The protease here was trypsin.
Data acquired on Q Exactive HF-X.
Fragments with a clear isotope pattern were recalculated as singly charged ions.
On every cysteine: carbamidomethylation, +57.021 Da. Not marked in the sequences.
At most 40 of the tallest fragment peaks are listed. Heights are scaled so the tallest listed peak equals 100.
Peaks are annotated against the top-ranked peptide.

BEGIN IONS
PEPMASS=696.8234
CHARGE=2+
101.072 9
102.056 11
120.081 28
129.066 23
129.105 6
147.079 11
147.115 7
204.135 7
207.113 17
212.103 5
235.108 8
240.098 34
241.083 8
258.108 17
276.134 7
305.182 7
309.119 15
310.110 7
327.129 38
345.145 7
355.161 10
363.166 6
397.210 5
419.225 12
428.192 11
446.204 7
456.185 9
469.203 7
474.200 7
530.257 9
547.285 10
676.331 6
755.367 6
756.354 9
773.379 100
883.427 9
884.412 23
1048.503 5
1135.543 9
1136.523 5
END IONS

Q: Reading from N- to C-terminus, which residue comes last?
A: Lysine [K].

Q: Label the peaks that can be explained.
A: y1 = 147.115 | y2 = 204.135 | y3 = 305.182 | y4 = 419.225 | y5 = 547.285 | y6 = 676.331 | y7 = 773.379 | y9 = 1048.503 | y10 = 1135.543 | b2 = 258.108 | b3 = 345.145 | y5-17 = 530.257 | y7-18 = 755.367 | y7-17 = 756.354 | y8-18 = 883.427 | y8-17 = 884.412 | b2-18 = 240.098 | b2-17 = 241.083 | b3-18 = 327.129 | b4-18 = 474.200 | a1 = 102.056 | int. SF-28 = 207.113 | int. SF = 235.108 | int. FQ = 276.134 | int. QPE = 355.161 | int. QSF = 363.166 | int. PEQN = 469.203 | imm. Q = 101.072 | imm. F = 120.081

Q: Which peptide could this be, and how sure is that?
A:
- EQSFQPEQNTGK [0.99]